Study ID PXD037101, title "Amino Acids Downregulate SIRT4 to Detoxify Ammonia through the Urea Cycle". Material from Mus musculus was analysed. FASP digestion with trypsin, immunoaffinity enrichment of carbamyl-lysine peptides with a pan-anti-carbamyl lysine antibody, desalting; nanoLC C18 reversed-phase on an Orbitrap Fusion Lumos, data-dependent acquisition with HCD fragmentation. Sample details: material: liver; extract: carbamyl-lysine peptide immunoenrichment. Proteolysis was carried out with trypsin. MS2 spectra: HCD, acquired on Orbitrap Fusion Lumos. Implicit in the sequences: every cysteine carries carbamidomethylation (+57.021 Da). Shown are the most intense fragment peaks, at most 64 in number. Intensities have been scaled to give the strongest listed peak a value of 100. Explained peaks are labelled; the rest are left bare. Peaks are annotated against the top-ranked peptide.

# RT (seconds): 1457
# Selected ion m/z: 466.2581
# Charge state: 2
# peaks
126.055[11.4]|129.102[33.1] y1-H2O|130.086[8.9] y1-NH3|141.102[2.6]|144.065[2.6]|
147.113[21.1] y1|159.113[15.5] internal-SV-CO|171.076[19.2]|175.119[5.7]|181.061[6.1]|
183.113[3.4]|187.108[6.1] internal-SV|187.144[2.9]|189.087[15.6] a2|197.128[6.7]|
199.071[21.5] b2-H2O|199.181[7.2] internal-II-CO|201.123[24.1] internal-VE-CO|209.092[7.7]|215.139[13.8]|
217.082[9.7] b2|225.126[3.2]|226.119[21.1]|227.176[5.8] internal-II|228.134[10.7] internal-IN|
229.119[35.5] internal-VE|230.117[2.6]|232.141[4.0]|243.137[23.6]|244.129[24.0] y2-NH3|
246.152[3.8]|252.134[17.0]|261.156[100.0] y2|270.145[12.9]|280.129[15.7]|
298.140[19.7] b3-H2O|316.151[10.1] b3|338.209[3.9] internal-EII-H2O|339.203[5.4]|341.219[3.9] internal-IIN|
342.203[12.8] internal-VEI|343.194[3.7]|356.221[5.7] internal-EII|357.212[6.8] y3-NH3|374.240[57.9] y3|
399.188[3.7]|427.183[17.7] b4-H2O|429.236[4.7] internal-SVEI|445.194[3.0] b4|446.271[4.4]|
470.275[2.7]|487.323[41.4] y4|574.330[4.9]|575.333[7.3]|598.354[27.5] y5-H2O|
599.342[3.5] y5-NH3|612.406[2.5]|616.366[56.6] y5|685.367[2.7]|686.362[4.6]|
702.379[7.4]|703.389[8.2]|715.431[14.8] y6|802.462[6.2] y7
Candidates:
- ESVEIINK (firm)
PTMs: none
Chemical formula: C40H70N10O15
Monoisotopic mass: 930.5022 Da
Error: -0.6 ppm
Explained intensity: 72%
Bond coverage: 7 of 7
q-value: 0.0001
Protein match: Ornithine aminotransferase, mitochondrial (Oat, P29758)
Observed mass: 930.502 Da
Residues the ladder does not order: none